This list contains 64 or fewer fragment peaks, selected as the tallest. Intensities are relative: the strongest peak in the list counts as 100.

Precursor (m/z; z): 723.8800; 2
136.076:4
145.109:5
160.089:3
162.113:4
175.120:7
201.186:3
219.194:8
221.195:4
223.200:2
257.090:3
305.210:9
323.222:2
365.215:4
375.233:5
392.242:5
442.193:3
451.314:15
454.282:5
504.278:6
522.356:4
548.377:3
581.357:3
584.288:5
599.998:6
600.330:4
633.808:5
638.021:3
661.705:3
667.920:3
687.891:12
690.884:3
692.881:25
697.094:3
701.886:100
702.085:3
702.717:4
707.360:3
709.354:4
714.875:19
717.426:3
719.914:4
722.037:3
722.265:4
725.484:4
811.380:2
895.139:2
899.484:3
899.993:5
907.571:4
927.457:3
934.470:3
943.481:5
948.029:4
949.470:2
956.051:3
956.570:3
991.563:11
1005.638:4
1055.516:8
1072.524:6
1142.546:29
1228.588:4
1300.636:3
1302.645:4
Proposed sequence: [iTRAQ8plex]-SGAFFEESLR (strong)
Elemental formula: C58[13C]7H99N16[15N]O20 | Theoretical neutral mass: 1445.7457 Da | Intensity explained: 17% | Cleavages seen: 5 of 9 | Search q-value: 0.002
Matched peaks:
136.076:4 <?>
145.109:5 <?>
160.089:3 <?>
162.113:4 <?>
175.120:7 <y1>
201.186:3 <?>
219.194:8 <?>
221.195:4 <?>
223.200:2 <?>
257.090:3 <?>
305.210:9 <cleaved tag>
323.222:2 <?>
365.215:4 <?>
375.233:5 <y3>
392.242:5 <b1>
442.193:3 <?>
451.314:15 <?>
454.282:5 <?>
504.278:6 <y4>
522.356:4 <?>
548.377:3 <?>
581.357:3 <?>
584.288:5 <?>
599.998:6 <?>
600.330:4 <?>
633.808:5 <?>
638.021:3 <?>
661.705:3 <?>
667.920:3 <?>
687.891:12 <?>
690.884:3 <?>
692.881:25 <?>
697.094:3 <?>
701.886:100 <?>
702.085:3 <?>
702.717:4 <?>
707.360:3 <?>
709.354:4 <?>
714.875:19 <precursor-18^2>
717.426:3 <?>
719.914:4 <?>
722.037:3 <?>
722.265:4 <?>
725.484:4 <?>
811.380:2 <?>
895.139:2 <?>
899.484:3 <?>
899.993:5 <?>
907.571:4 <?>
927.457:3 <y7>
934.470:3 <?>
943.481:5 <b6>
948.029:4 <?>
949.470:2 <?>
956.051:3 <?>
956.570:3 <?>
991.563:11 <?>
1005.638:4 <?>
1055.516:8 <y9>
1072.524:6 <b7>
1142.546:29 <?>
1228.588:4 <?>
1300.636:3 <?>
1302.645:4 <?>

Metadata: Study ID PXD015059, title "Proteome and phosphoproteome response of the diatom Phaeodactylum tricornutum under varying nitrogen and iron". Sample: Phaeodactylum tricornutum. Protein cleavage by trypsin. Data were collected on LTQ Orbitrap Velos.